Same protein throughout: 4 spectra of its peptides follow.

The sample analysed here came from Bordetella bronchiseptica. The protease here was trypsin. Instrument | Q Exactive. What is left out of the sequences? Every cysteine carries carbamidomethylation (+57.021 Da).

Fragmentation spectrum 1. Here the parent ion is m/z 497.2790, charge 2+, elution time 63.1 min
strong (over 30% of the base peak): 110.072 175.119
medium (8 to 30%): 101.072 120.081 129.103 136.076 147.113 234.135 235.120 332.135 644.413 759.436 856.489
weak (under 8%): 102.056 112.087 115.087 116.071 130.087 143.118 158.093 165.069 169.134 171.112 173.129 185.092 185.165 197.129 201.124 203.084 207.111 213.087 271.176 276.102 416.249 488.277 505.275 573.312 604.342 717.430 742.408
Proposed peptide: HPDGSLVLR
How sure: almost certain, 99%
Alternatives: -
What each peak is: imm H 110.072; imm R-NH3 112.087; y1-NH3 158.093; internal SL-CO 173.129; y1 175.119; internal PD-CO 185.092; internal SL 201.124; internal PD 213.087; b2 235.120; y2-NH3 271.176; b3-H2O 332.135; precursor-H2O++ 488.277; y6 644.413; y7-NH3 742.408; y7 759.436; y8 856.489

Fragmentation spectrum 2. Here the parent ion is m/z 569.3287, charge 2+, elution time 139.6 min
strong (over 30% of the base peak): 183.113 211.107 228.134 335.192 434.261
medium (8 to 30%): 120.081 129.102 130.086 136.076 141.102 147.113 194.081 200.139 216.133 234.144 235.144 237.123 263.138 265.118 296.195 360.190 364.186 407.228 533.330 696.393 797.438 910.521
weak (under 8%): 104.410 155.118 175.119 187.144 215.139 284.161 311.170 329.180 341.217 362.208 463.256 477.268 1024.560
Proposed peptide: LNLTYVVTSK
How sure: almost certain, 99%
Alternatives: -
What each peak is: y1-H2O 129.102; y1-NH3 130.086; imm Y 136.076; y1 147.113; internal LT-CO 187.144; a2 200.139; b2-NH3 211.107; internal LT 215.139; y2-H2O 216.133; b2 228.134; y2 234.144; internal YV-CO 235.144; internal TY-CO 237.123; internal YV 263.138; internal TY 265.118; internal NLT-H2O 311.170; internal NLT 329.180; y3 335.192; b3 341.217; internal YVV 362.208; internal TYV 364.186; y4 434.261; internal TYVV 463.256; internal LTYV 477.268; y5 533.330; y6 696.393; y7 797.438; y8 910.521; y9 1024.560

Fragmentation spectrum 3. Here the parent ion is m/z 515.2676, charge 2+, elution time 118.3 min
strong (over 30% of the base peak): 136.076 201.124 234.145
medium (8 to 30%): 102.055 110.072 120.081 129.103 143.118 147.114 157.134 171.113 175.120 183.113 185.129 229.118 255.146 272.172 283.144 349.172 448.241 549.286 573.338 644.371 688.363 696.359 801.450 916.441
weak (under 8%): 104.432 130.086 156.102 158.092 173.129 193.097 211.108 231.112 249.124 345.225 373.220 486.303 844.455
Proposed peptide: LGYFTVDSK
How sure: almost certain, 99%
Alternatives: -
What each peak is: imm F 120.081; y1-H2O 129.103; y1-NH3 130.086; imm Y 136.076; a2 143.118; y1 147.114; b2 171.113; internal TV-CO 173.129; internal TV-H2O 183.113; internal TV 201.124; internal FT-H2O 231.112; y2 234.145; internal FT 249.124; y3 349.172; y4 448.241; y5 549.286; y6 696.359; y8 916.441
Probable co-eluting peptide: EVLDSLTPR, charge 2, m/z 515.28; its peaks: y1 175.120; b2 229.118; y2 272.172; y3 373.220; y4 486.303; y5 573.338; y6 688.363; y7 801.450

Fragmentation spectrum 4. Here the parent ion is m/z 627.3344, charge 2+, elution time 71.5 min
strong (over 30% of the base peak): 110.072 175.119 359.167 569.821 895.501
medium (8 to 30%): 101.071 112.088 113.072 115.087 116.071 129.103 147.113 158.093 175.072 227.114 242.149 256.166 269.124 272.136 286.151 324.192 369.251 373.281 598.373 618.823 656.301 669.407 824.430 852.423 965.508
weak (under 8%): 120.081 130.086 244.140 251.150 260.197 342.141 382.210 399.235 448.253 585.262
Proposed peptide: DSRPEAPVLNR
How sure: almost certain, 99%
Alternatives: -
What each peak is: imm R-NH3 112.088; y1-NH3 158.093; a2 175.072; y1 175.119; internal SR 244.140; y2-NH3 272.136; b3-NH3 342.141; b3 359.167; y8++ 448.253; y10++ 569.821; b5 585.262; y5 598.373; precursor-NH3++ 618.823; b6 656.301; y6 669.407; a8 824.430; b8 852.423; y8 895.501; b9 965.508

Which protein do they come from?
Glutamine--tRNA ligase (glnS, Q7WGA6).

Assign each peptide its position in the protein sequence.
HPDGSLVLR (194-202), LNLTYVVTSK (295-304), LGYFTVDSK (557-565), DSRPEAPVLNR (566-576).

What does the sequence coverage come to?
39 of 587 residues covered (7%).